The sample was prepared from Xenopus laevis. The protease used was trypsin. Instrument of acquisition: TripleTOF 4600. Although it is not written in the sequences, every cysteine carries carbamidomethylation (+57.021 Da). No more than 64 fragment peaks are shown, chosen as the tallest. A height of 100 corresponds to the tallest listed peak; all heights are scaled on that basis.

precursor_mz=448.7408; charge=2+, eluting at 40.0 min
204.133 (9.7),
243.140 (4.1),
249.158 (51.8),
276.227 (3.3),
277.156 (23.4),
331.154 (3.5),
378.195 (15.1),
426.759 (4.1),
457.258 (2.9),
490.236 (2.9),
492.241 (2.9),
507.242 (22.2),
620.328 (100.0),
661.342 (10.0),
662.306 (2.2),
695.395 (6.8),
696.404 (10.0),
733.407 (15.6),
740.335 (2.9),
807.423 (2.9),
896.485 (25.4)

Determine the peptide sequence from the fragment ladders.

Charge 2+ and m/z 448.7408 put the neutral mass of the precursor at 895.467 Da.

y ladder (C-terminus first), start = water + proton (19.018):
y2 204.133: +185.115 = tentatively G + K, order unknown
y4 378.195: +174.062 = a mass that would fit S + S
y5 507.242: +129.047 = E
y6 620.328: +113.086 = L/I
y7 733.407: +113.079 = L/I
From the last y ion to the intact peptide (MH+): 163.07 = Y

The steps fix YLLE(174.062 Da)(185.115 Da), where a mass stands for residues that they leave open. L is written for L/I.

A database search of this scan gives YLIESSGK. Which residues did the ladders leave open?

The gap of 174.062 is SS, calculated 174.064.
The gap of 185.115 is GK, calculated 185.116.
The whole peptide comes to 895.465 Da, against 895.467 measured.

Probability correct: 0.99
Ion assignments: 204.13: y2+, 249.16: a2+, 277.16: b2+, 378.20: y4+, 507.24: y5+, 620.33: y6+, 733.41: y7+